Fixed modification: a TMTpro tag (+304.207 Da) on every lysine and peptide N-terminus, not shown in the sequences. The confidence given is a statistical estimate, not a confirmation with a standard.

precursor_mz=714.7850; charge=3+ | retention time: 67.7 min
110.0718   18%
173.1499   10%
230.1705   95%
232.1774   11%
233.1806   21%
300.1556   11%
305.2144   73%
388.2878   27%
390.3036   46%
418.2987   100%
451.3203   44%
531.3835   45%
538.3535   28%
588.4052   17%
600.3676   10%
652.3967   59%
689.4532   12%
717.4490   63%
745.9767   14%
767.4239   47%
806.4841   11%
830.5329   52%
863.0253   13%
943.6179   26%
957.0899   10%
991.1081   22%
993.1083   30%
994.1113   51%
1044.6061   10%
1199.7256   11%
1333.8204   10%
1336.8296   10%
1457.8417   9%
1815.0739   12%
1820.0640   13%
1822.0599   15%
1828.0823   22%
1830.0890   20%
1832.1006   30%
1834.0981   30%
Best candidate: LLGELLKDNSK
Match probability: 0.99
Next best: none
PTMs: only the fixed ones | Calculated mass: 2141.3241 Da | Explained intensity: 59% | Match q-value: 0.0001 | Source protein: Transaldolase (Taldo1, Q93092) | Position in protein: 259-269 | Observed mass: 2141.333 Da | Order taken from the database: none
Assignments:
110.0718   18% [?]
173.1499   10% [?]
230.1705   95% [?]
232.1774   11% [?]
233.1806   21% [?]
300.1556   11% [LGE internal]
305.2144   73% [cleaved tag]
388.2878   27% [?]
390.3036   46% [a1]
418.2987   100% [b1]
451.3203   44% [y1]
531.3835   45% [b2]
538.3535   28% [y2]
588.4052   17% [b3]
600.3676   10% [y5²⁺]
652.3967   59% [y3]
689.4532   12% [a4]
717.4490   63% [b4]
745.9767   14% [b8²⁺]
767.4239   47% [y4]
806.4841   11% [y9²⁺]
830.5329   52% [b5]
863.0253   13% [y10²⁺]
943.6179   26% [b6]
957.0899   10% [?]
991.1081   22% [?]
993.1083   30% [?]
994.1113   51% [?]
1044.6061   10% [?]
1199.7256   11% [y5]
1333.8204   10% [?]
1336.8296   10% [?]
1457.8417   9% [?]
1815.0739   12% [?]
1820.0640   13% [?]
1822.0599   15% [?]
1828.0823   22% [?]
1830.0890   20% [?]
1832.1006   30% [?]
1834.0981   30% [?]

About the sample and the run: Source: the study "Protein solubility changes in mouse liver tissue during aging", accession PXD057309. The sample originates from Mus musculus. The digest was prepared with trypsin. Spectra were acquired by HCD fragmentation; the instrument was Orbitrap Exploris 480.